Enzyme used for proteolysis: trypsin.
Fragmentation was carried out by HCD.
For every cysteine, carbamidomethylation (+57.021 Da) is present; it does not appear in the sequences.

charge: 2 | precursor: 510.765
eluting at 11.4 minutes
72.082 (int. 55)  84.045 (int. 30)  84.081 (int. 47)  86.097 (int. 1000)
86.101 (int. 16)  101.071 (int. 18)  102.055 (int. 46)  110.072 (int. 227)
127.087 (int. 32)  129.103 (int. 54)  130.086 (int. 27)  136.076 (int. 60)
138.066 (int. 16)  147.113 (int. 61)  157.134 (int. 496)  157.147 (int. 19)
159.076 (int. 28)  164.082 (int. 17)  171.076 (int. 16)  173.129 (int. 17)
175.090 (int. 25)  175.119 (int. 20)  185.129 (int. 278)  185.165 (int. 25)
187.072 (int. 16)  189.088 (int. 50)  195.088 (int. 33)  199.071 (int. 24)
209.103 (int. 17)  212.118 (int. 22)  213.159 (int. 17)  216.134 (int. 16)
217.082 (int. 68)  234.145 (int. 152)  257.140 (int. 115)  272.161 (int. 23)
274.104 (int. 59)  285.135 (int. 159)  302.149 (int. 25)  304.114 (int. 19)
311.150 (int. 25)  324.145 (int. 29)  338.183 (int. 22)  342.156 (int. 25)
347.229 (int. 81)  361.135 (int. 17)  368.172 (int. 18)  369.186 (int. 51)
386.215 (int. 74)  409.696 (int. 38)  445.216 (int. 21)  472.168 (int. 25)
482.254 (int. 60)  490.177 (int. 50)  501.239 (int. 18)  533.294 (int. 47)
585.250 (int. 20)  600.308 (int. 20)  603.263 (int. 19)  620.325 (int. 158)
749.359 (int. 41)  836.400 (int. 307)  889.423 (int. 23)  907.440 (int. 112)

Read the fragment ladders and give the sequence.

Charge 2+ and m/z 510.765 put the neutral mass of the precursor at 1019.515 Da.

y ions in order from the C-terminus, measured from water plus a proton (19.018):
y1 147.113: +128.095 = K
y2 234.145: +87.032 = S
y3 347.229: +113.084 = L/I
y 533.294: +186.065 = a gap that may be W, or A + D, or E + G (this step gives no order)
y 620.325: +87.031 = S
y 836.400: +216.075 = a gap that may be D + T, or E + S (this step gives no order)
y 907.440: +71.040 = A
From the last y ion up to MH+: 113.08 = L/I

b series, N-terminal residue first, counted from a proton (1.007):
b2 185.129: +184.122 = a gap that may be A + L/I (this step gives no order)
b3 272.161: +87.032 = S

Between the cleavages of b 272.161 and y 620.325, by the precursor mass: 129.04 = E

Reading, N- to C-terminus: LASES[gap 186.065]LSK (unresolved stretches are given as masses). Leu and Ile weigh the same, so both are written L.

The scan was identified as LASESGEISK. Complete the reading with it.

The gap of 186.065 is GE, calculated 186.064.
Calculated mass 1019.514 Da; observed 1019.515 Da.

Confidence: secure
Matched peaks: {"Imm-L/I": 86.097, "a2": 157.134, "y8": 836.400, "b2": 185.129, "y6": 620.325, "y2": 234.145, "y9": 907.440, "y3": 347.229, "internal SE": 217.082, "y1": 147.113, "internal ESG": 274.104, "y1-H2O": 129.103, "internal SE-CO": 189.088, "y5": 533.294, "Imm-K-NH3": 84.081, "Imm-E": 102.055, "y8-H2O 2+": 409.696, "Imm-E-H2O": 84.045, "internal AS": 159.076, "y1-NH3": 130.086, "y6-NH3 2+": 302.149, "internal SE-H2O": 199.071, "b3": 272.161, "y9-H2O": 889.423, "y9-H2O 2+": 445.216, "internal SES": 304.114, "internal SESG": 361.135, "y2-H2O": 216.134, "internal GE": 187.072}